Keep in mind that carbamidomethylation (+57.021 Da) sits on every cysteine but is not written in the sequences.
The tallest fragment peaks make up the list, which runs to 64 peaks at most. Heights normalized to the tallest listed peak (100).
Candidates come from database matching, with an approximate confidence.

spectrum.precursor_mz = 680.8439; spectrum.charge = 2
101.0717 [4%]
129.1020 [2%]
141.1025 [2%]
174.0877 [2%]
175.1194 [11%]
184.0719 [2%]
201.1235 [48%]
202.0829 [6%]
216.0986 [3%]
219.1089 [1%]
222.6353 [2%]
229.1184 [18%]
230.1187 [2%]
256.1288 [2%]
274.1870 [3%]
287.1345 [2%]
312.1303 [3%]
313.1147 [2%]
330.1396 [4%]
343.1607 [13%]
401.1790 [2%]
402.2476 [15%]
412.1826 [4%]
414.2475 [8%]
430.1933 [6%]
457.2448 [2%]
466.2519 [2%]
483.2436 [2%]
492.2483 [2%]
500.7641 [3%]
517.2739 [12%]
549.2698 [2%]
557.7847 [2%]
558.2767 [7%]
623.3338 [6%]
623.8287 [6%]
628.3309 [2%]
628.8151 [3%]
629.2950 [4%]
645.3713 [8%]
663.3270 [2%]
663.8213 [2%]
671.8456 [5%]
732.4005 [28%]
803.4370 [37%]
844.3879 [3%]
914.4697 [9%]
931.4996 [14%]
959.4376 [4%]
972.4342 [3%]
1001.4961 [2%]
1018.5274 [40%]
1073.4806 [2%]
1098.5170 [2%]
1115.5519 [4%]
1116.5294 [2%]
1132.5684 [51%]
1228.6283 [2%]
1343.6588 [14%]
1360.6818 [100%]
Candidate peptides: {"DINSQASKDQVR": 0.99}
Mass error: -0.7 ppm | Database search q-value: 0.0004 | Order not shown by the fragments: none
Identified fragments:
imm. Q	101.0717
int NS-CO	174.0877
y1	175.1194
int NS-H2O	184.0719
a2	201.1235
int NS	202.0829
int SQ	216.0986
b2	229.1184
y2	274.1870
int SQA	287.1345
int NSQ-H2O	312.1303
int NSQ	330.1396
b3	343.1607
int NSQA	401.1790
y3	402.2476
b4-H2O	412.1826
b4	430.1933
y8-H2O(2+)	457.2448
y8(2+)	466.2519
y9-H2O(2+)	500.7641
y4	517.2739
y10-H2O(2+)	557.7847
y10-NH3(2+)	558.2767
y11(2+)	623.3338
b6	629.2950
y5	645.3713
parent-H2O(2+)	671.8456
y6	732.4005
y7	803.4370
y8-NH3	914.4697
y8	931.4996
b9	959.4376
y9-NH3	1001.4961
y9	1018.5274
y10-NH3	1115.5519
y10	1132.5684
y11-NH3	1228.6283
parent	1360.6818

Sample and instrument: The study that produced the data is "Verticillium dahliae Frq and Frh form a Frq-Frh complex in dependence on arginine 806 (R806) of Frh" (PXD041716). Source organism: Verticillium dahliae JR2. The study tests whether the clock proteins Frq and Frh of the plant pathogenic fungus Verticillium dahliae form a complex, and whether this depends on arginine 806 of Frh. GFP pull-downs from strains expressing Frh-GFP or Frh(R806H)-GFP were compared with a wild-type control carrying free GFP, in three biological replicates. Peptides were generated by digestion with trypsin. The measurements were made on Q Exactive HF. Charge deconvolution was applied to those fragments whose charge was readable.